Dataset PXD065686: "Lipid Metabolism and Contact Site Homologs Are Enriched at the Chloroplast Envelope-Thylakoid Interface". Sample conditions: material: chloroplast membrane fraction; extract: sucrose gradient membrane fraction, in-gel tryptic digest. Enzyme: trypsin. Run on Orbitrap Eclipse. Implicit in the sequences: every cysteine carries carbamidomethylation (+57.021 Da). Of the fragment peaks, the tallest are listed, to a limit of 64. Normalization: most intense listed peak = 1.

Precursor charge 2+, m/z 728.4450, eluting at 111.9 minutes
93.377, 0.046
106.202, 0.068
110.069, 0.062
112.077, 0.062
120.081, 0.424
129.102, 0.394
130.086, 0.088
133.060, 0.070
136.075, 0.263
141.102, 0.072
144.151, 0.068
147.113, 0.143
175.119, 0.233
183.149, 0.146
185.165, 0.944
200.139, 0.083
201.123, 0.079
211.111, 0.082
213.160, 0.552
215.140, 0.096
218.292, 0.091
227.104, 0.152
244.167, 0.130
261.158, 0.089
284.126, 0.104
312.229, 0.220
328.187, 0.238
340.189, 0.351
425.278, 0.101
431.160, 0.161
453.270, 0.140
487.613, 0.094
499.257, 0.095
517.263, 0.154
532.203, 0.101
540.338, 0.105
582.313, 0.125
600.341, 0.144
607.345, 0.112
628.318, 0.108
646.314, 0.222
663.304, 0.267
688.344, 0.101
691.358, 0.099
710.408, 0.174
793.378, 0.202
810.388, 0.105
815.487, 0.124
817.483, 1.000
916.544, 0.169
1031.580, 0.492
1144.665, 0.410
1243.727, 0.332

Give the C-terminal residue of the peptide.
Lysine, symbol K.

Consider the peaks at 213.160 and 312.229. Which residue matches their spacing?
Gap of 99.069 observed, consistent with residue mass 99.068 for valine (V).

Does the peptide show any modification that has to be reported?
None to report.

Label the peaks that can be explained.
147.113 y(1), 607.345 y(5), 817.483 y(7), 916.544 y(8), 1031.580 y(9), 1144.665 y(10), 1243.727 y(11), 213.160 b(2), 312.229 b(3), 540.338 b(5), 129.102 y(1)-H2O, 130.086 y(1)-NH3, 200.139 y(2)-H2O, 201.123 y(2)-NH3, 185.165 a(2), 261.158 int LF, 328.187 int VLD, 600.341 int PLLFE, 120.081 immonium F

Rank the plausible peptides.
VIVLDVPLLFEAK, 99%

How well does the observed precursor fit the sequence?
Against the calculated m/z of 728.4447, the error is +0.4 ppm.

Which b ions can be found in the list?
b2, b3 and b5.

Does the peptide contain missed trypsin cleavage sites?
Missed cleavages: none.